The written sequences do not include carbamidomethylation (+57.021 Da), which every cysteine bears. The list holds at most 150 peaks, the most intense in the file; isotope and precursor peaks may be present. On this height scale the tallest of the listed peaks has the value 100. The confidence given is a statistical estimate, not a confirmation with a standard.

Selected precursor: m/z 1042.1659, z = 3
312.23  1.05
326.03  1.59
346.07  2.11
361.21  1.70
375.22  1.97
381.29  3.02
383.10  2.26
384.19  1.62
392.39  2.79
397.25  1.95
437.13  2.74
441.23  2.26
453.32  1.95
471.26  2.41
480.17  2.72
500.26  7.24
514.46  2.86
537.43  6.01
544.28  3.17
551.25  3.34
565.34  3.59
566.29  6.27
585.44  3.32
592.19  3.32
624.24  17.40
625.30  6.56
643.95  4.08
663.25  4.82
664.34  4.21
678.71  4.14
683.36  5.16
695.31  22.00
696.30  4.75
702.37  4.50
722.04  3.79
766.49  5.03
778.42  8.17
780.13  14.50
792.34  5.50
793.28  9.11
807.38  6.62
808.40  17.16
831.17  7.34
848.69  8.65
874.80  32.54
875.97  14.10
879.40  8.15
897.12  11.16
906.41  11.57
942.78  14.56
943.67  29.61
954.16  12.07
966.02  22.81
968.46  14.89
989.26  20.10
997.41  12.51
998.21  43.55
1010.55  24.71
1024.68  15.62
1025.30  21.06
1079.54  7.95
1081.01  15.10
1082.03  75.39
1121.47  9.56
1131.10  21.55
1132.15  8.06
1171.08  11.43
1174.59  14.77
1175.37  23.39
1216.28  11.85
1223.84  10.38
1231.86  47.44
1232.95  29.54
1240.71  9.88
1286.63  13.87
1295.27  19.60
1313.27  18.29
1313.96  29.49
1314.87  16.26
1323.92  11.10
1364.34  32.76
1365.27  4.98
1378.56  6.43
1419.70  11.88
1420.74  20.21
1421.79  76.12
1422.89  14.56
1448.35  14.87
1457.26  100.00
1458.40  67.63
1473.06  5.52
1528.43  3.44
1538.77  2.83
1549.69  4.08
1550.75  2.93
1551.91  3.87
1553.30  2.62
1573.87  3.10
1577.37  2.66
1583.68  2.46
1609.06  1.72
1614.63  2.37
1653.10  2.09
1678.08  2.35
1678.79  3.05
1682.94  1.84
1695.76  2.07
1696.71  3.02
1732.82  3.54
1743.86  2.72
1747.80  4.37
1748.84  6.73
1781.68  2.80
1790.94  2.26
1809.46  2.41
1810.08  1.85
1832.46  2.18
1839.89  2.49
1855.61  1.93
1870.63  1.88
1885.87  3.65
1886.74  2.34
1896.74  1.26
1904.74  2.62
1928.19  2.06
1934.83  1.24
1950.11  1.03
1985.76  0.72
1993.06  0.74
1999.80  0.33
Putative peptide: VLADTYDSVYLHPNSYSCACLASGSVLR[+6.0201], 99%
Modifications: a heavy SILAC label on R28; Molecular formula: C129[13C]6H208N36O45S2; Mass error: +0.7 ppm; Cleavages seen: 13 of 27; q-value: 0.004; Protein's organism: Homo sapiens; Order taken from the database: V1-T5, S8-V9, Y10-L11, P13-Y16, S17-A19, S25-R28
Fragment ions: 480.17 [y4]; 500.26 [b5]; 537.43 [y5]; 624.24 [y6]; 625.30 [y6+i]; 643.95 [y12(2+)]; 663.25 [b6]; 695.31 [y7]; 696.30 [y7+i]; 778.42 [b7]; 808.40 [y8]; 874.80 [y16(2+)]; 942.78 [y17(2+)]; 968.46 [y9]; 1081.01 [y19(2+)]; 1121.47 [y20-H2O(2+)]; 1231.86 [y22(2+)]; 1240.71 [b11]; 1286.63 [y12]; 1313.27 [y23(2+)]; 1313.96 [b24-H2O(2+)]; 1747.80 [y16]

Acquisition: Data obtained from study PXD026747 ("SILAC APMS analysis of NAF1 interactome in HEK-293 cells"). Species of origin: Homo sapiens. Experimental condition: strain: Flp-In T-REx 293; material: cells; time: 3 h induction. Protein digestion was performed with trypsin. MS/MS acquired on LTQ Orbitrap Elite. Fragment masses are of low resolution, good to about 0.5 m/z.